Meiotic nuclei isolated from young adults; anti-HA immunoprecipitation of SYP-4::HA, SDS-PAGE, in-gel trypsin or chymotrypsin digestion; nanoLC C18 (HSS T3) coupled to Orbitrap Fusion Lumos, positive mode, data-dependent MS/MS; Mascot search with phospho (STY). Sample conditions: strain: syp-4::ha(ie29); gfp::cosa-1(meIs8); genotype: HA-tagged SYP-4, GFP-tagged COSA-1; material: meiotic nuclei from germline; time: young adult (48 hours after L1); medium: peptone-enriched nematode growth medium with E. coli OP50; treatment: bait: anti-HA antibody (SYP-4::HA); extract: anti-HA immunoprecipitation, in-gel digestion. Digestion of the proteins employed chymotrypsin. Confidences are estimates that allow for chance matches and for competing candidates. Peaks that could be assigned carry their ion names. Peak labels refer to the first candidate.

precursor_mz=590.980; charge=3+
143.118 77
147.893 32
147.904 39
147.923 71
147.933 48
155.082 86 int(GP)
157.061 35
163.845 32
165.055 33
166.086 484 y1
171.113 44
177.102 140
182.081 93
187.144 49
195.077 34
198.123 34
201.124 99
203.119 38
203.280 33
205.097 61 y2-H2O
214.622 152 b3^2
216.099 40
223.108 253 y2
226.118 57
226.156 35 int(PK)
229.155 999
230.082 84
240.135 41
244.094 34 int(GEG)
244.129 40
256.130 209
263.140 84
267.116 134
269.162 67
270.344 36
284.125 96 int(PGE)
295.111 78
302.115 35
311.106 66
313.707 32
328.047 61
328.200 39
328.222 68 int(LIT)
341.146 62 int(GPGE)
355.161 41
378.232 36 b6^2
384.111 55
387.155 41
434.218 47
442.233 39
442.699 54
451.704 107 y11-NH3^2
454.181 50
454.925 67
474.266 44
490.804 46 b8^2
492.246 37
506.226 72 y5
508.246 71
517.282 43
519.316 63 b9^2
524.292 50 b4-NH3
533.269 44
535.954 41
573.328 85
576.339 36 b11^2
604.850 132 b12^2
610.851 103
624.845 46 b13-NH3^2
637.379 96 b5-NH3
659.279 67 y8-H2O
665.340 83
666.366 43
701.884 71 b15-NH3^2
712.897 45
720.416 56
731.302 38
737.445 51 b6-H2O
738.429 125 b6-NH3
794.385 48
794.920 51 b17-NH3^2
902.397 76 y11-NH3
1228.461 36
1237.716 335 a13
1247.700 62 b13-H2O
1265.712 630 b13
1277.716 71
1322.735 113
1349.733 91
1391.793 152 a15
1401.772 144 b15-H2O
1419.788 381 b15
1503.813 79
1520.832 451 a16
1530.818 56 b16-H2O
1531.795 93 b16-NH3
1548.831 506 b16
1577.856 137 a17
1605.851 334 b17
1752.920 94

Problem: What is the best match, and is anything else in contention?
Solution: RRDLITPKGGGGGPGEGF (99%)

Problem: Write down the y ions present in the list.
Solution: y1, y2 and y5.

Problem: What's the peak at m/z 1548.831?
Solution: The peak at m/z 1548.831 is the ion b16, which here means the first 16 residues (RRDLITPKGGGGGPGE), charge 1+.

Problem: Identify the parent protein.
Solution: Developmentally-regulated GTP-binding protein 1 (CELE_T28D6.6, G5EGL2), residues 38 to 55.